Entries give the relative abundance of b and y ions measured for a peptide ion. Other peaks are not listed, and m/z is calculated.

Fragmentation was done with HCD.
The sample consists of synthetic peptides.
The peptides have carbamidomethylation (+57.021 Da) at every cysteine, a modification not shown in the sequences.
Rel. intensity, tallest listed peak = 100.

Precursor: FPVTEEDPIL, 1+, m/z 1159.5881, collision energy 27
1028.49 [20] (b9) | 1012.52 [3] (y9) | 915.41 [3] (b8) | 818.36 [100] (b7) | 816.40 [4] (y7) |
703.33 [21] (b6) | 574.29 [10] (b5) | 457.27 [5] (y4) | 445.24 [9] (b4) | 344.20 [12] (b3) |
342.24 [16] (y3) | 245.13 [10] (b2)

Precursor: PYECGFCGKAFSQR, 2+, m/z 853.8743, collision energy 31
1609.69 [14] (y13) | 1532.63 [4] (b13) | 1446.63 [57] (y12) | 1404.57 [4] (b12) | 1317.58 [91] (y11) |
1170.47 [13] (b10) | 1157.55 [85] (y10) | 1100.53 [35] (y9) | 1099.43 [14] (b9) | 953.46 [87] (y8) |
914.32 [6] (b7) | 805.35 [83] (y13 2+) | 793.43 [62] (y7) | 754.29 [16] (b6) | 736.41 [13] (y6) |
723.82 [100] (y12 2+) | 659.29 [69] (y11 2+) | 608.32 [67] (y5) | 607.22 [10] (b5) | 579.28 [9] (y10 2+) |
550.77 [4] (y9 2+) | 550.20 [22] (b4) | 537.28 [43] (y4) | 477.23 [3] (y8 2+) | 390.21 [33] (y3) |
390.17 [51] (b3) | 303.18 [10] (y2) | 261.12 [67] (b2) | 175.12 [30] (y1)

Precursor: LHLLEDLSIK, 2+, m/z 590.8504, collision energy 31
1067.61 [3] (y9) | 930.55 [83] (y8) | 921.50 [5] (b8) | 834.47 [3] (b7) | 817.47 [40] (y7) |
721.39 [7] (b6) | 704.38 [12] (y6) | 606.36 [2] (b5) | 575.34 [6] (y5) | 534.31 [61] (y9 2+) |
477.32 [3] (b4) | 460.31 [14] (y4) | 364.23 [32] (b3) | 347.23 [9] (y3) | 260.20 [6] (y2) |
251.15 [100] (b2) | 147.11 [12] (y1)

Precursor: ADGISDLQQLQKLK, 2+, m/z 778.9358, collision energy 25
1410.76 [11] (b13) | 1297.67 [6] (b12) | 1200.69 [45] (y10) | 1169.58 [9] (b11) | 1113.66 [9] (y9) |
1041.52 [4] (b10) | 998.64 [18] (y8) | 928.44 [3] (b9) | 885.55 [17] (y7) | 800.38 [7] (b8) |
757.49 [9] (y6) | 743.42 [9] (y13 2+) | 685.90 [100] (y12 2+) | 672.32 [10] (b7) | 657.39 [8] (y11 2+) |
649.34 [7] (b12 2+) | 629.43 [9] (y5) | 600.85 [22] (y10 2+) | 559.24 [11] (b6) | 516.35 [10] (y4) |
444.21 [2] (b5) | 388.29 [12] (y3) | 357.18 [8] (b4) | 260.20 [9] (y2) | 244.09 [9] (b3) |
147.11 [9] (y1)

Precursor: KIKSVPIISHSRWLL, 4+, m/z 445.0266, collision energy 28
1011.57 [8] (y8) | 898.49 [11] (y7) | 811.46 [3] (y6) | 704.41 [3] (y12 2+) | 674.40 [12] (y5) |
611.36 [100] (y10 2+) | 587.37 [3] (y4) | 562.83 [21] (y9 2+) | 556.38 [14] (b5) | 550.33 [3] (y14 3+) |
549.33 [4] (b14 3+) | 511.64 [1] (b13 3+) | 506.29 [29] (y8 2+) | 457.31 [3] (b4) | 449.75 [6] (y7 2+) |
407.91 [100] (y10 3+) | 406.23 [5] (y6 2+) | 383.76 [2] (b7 2+) | 370.28 [4] (b3) | 327.22 [5] (b6 2+) |
278.69 [12] (b5 2+) | 245.19 [1] (y2) | 242.19 [4] (b2) | 132.10 [9] (y1)